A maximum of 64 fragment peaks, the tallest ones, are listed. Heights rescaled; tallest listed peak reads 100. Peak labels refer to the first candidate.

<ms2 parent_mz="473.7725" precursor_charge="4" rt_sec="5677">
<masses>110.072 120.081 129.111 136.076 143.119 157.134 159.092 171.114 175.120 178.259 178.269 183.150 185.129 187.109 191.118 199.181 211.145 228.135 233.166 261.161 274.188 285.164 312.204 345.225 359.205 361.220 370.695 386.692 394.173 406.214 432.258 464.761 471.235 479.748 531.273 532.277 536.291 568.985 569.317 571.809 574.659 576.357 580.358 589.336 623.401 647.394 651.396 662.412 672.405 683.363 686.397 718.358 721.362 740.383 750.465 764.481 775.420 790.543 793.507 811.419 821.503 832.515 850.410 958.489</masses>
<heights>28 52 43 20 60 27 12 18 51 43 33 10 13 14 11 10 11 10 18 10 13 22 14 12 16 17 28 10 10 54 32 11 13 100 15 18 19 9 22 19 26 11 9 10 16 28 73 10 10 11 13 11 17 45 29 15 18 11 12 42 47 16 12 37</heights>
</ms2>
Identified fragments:
ion	m/z
y1+ +R	175.12
y4+ +GVT	432.26
y5+ +H	569.32
y5++	285.16
y6+ +N	683.36
y7+ +G	740.38
y7++	370.70
y8+ +A	811.42
y8++	406.21
y9+ +F	958.49
y9++	479.75
y10++ +I	536.29
y11++ +A	571.81
y16+++	574.66
b2+ +AV	171.11
b6+	651.40
b7+ +V	750.47
b8+ +A	821.50
y9-NH3++	471.24
a2+	143.12
a6+	623.40
a8+	793.51
int(AI-CO)	157.13
int(PL-CO)	183.15
int(AI)	185.13
int(PL)	211.15
int(IF-CO)	233.17
int(IF)	261.16
imm. H	110.07
imm. F	120.08
Peptide: AVNRPLVAIFAGNHGVTR
Estimated confidence: very strong, 99%
Calculated monoisotopic mass: 1891.0540 Da | Mass error: +3.6 ppm | Intensity explained: 64% | Backbone bonds with an ion: 11 of 17 | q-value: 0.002 | From protein: Nicotinate-nucleotide--dimethylbenzimidazole phosphoribosyltransferase (cobT, Q2K7G6) | Residues: 62-79 | Taxon: Rhizobium etli | Observed mass: 1891.061 Da

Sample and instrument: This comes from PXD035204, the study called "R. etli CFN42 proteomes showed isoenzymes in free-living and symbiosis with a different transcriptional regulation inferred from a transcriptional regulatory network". The specimen is from Rhizobium etli CFN 42. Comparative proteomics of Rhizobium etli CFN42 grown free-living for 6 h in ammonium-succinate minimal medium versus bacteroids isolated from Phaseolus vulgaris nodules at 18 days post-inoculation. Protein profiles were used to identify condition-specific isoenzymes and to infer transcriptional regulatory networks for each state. Proteins were cut into peptides with trypsin. Fragment spectra were generated by HCD and measured on LTQ.